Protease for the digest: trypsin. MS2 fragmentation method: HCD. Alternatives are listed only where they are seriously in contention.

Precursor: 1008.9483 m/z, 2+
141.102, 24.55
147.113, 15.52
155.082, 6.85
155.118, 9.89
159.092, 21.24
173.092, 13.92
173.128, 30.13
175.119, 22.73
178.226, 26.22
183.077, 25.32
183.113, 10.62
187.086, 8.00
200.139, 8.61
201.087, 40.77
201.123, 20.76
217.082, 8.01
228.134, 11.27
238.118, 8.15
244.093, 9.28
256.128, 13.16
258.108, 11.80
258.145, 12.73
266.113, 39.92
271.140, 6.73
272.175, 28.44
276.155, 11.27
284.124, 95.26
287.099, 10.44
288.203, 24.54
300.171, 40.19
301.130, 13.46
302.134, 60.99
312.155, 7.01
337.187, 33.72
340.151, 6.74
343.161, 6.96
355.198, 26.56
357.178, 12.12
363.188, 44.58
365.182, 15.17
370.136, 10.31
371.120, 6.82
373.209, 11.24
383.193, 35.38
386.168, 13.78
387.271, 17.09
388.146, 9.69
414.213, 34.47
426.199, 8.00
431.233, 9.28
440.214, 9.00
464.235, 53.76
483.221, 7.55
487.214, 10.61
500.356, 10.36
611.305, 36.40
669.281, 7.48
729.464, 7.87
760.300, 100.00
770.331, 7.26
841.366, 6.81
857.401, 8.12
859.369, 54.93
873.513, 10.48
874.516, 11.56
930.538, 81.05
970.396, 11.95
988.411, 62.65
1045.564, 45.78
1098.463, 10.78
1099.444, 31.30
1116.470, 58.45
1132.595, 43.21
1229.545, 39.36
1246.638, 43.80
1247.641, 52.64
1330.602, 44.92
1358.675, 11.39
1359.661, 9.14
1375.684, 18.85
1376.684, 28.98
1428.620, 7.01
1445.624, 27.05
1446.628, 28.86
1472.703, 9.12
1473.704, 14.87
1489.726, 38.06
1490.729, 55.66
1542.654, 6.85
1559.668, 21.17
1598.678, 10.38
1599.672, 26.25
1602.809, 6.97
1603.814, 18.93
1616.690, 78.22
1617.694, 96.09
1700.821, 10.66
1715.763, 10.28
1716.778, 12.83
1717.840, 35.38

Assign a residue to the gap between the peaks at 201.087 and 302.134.
Gap of 101.047 observed, consistent with residue mass 101.048 for threonine (T).

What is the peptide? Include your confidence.
EATVGNDTLQEVC(+45.99)FTSEK
Reliability: 99%

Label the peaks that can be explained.
147.113: y1; 276.155: y2; 363.188: y3; 464.235: y4; 611.305: y5; 760.300: y6; 859.369: y7; 988.411: y8; 1116.470: y9; 1229.545: y10; 1330.602: y11; 1445.624: y12; 1559.668: y13; 1616.690: y14; 1715.763: y15; 201.087: b2; 302.134: b3; 258.145: y2-H2O; 841.366: y7-H2O; 970.396: y8-H2O; 1098.463: y9-H2O; 1099.444: y9-NH3; 1542.654: y13-NH3; 1598.678: y14-H2O; 1599.672: y14-NH3; 183.077: b2-H2O; 284.124: b3-H2O; 383.193: b4-H2O; 440.214: b5-H2O; 669.281: b7-H2O; 770.331: b8-H2O; 173.092: a2; 173.128: internal TV-CO; 183.113: internal TV-H2O; 201.123: internal TV; 217.082: internal DT; 258.108: internal QE; 271.140: internal VGN; 287.099: internal GND; 357.178: internal QEV; 386.168: internal VGND; 388.146: internal GNDT; 1446.628: y12 isotope; 1617.694: y14 isotope; 1716.778: y15 isotope

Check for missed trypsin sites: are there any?
It has none.

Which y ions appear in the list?
y1, y2, y3, y4, y5, y6, y7, y8, y9, y10, y11, y12, y13, y14 and y15.

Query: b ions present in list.
b2 and b3.

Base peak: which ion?
What appears at m/z 760.300 is y6, namely the last 6 residues (CFTSEK), charge 1+.